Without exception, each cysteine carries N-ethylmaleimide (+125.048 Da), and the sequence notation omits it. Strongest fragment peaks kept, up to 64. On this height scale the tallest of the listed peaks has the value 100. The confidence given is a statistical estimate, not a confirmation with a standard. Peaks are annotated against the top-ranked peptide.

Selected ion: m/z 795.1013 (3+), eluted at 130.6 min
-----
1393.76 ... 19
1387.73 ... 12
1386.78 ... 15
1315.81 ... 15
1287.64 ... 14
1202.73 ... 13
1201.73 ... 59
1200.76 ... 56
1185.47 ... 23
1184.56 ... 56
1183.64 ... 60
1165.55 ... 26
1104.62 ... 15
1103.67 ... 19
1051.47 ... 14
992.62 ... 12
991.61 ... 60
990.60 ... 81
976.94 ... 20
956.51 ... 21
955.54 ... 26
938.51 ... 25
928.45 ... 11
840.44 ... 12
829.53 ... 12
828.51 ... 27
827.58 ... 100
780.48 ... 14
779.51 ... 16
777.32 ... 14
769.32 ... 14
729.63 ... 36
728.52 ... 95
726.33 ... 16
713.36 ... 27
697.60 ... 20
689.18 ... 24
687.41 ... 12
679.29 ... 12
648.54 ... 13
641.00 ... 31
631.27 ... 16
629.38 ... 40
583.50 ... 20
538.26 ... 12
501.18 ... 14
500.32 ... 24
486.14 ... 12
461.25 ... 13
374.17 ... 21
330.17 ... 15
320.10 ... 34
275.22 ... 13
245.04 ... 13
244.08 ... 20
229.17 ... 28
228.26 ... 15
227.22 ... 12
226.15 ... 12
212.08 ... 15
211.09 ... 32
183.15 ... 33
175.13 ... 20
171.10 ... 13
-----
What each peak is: 175.13 = y_1 +R | 500.32 = y_4 +VLL | 629.38 = y_5 +E | 728.52 = y_6 +V | 827.58 = y_7 +V | 990.60 = y_8 +Y | 1103.67 = y_9 +L | 1200.76 = y_10 +P | 1315.81 = y_11 +D | 244.08 = b_2 +(+42.01)-SN | 769.32 = b_7 | 955.54 = b_9 +GE | 1183.64 = b_11 +LD | 641.00 = b_12^2+ +P | 1393.76 = b_13 +L | 697.60 = b_13^2+ | 226.15 = b_2-18 | 938.51 = b_9-17 | 1165.55 = b_11-18 | 583.50 = b_11-18^2+ | 729.63 = y_6 M+1 | 991.61 = y_8 M+1 | 1104.62 = y_9 M+1 | 1184.56 = b_11 M+1
Top hit: (+42.01)-SNVKPNSGELDPLYVVEVLLR (moderate, 70%); alternatively something else (very weak, 30%)
Measured neutral mass: 2382.282 Da

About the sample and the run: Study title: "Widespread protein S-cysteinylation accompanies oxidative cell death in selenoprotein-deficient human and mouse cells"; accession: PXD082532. The study covers Homo sapiens and Mus musculus. Experimental condition: extract: in-gel tryptic digest. Cleaved with trypsin. Mass spectrometer: Orbitrap Fusion Lumos. Fragmentation method: HCD. The fragment scans are low resolution (about ±0.5 m/z).